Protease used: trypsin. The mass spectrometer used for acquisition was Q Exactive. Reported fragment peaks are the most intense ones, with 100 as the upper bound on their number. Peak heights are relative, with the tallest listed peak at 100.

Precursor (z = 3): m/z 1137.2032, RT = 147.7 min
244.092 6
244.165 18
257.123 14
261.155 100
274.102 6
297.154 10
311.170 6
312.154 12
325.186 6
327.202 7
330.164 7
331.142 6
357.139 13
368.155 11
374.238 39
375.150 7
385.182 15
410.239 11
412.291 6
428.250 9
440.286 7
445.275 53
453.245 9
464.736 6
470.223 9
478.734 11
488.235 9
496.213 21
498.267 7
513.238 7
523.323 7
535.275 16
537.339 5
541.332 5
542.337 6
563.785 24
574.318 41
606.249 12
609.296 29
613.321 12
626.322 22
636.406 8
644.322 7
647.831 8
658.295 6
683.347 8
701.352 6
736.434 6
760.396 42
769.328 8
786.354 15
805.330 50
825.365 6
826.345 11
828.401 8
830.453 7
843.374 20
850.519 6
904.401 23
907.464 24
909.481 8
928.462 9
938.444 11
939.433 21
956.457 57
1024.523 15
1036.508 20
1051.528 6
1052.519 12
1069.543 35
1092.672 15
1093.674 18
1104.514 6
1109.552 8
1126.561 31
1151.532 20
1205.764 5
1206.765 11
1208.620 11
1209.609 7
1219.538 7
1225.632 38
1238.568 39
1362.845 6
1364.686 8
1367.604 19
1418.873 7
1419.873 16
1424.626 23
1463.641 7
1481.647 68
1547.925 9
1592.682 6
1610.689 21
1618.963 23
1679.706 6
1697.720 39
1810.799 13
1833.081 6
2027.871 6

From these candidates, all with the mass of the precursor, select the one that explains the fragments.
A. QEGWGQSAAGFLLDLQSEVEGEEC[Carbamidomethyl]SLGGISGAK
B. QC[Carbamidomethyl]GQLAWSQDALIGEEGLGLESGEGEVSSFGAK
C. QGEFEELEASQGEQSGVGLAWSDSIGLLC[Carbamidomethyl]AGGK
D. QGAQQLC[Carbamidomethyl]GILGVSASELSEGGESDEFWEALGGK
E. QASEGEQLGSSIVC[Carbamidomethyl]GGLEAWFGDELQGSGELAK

D. Matching the b and y ions to the spectrum gives 0 for A, 1 for B, 1 for C, 25 for D and 1 for E.

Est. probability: 99%
Annotated peaks: 261.155 is y3 | 374.238 is y4 | 445.275 is y5 | 574.318 is y6 | 760.396 is y7 | 907.464 is y8 | 1036.508 is y9 | 1151.532 is y10 | 1238.568 is y11 | 1367.604 is y12 | 1424.626 is y13 | 1481.647 is y14 | 1610.689 is y15 | 1697.720 is y16 | 1810.799 is y17 | 257.123 is b3 | 385.182 is b4 | 513.238 is b5 | 626.322 is b6 | 786.354 is b7 | 843.374 is b8 | 956.457 is b9 | 1069.543 is b10 | 1126.561 is b11 | 1225.632 is b12 | 428.250 is y5-NH3 | 1463.641 is y14-H2O | 1592.682 is y15-H2O | 1679.706 is y16-H2O | 368.155 is b4-NH3 | 496.213 is b5-NH3 | 609.296 is b6-NH3 | 769.328 is b7-NH3 | 825.365 is b8-H2O | 826.345 is b8-NH3 | 938.444 is b9-H2O | 939.433 is b9-NH3 | 1051.528 is b10-H2O | 1052.519 is b10-NH3 | 928.462 is a9 | 244.092 is int. EGG | 274.102 is int. SEG | 312.154 is int. SEL-H2O | 330.164 is int. SEL | 331.142 is int. LC[Carbamidomethyl]G | 375.150 is int. SASE
Further peaks fit a co-eluting peptide: LLGGVTIAQGGVLPNIQAVLLPK (2+, m/z 1136.20): 244.165 is y2 | 440.286 is b5 | 541.332 is b6 | 1092.672 is y10 | 1205.764 is y11 | 1418.873 is y14